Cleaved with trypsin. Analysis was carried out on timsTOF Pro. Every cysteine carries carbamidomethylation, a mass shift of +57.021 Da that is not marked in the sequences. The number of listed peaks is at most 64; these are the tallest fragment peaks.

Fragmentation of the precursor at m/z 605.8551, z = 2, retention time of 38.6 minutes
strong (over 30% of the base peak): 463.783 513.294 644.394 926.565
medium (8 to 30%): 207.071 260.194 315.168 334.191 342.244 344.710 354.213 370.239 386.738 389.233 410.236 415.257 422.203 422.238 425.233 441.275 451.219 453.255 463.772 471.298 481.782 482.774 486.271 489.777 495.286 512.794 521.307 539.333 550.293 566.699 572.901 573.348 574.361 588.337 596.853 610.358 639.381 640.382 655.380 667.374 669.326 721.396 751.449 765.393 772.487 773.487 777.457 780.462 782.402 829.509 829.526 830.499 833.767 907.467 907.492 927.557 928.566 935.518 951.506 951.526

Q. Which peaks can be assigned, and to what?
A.
260.194 → y2
389.233 → y3
573.348 → y5
644.394 → y6
772.487 → y7
829.509 → y8
415.257 → y8^2
926.565 → y9
463.783 → y9^2
751.449 → b8
951.526 → b10
422.203 → b5-NH3
550.293 → b6-NH3
596.853 → parent-H2O^2
354.213 → PGKA internal

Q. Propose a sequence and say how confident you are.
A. GLNPGKAIAEIK (99%)

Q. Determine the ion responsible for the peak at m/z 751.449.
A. What appears at m/z 751.449 is b8, namely the first 8 residues (GLNPGKAI), charge 1+.

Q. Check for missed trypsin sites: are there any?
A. The count is 1, after K6.

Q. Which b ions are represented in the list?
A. b8 and b10.

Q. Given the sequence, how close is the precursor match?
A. The m/z should be 605.8613 in theory, so the error is -10.3 ppm.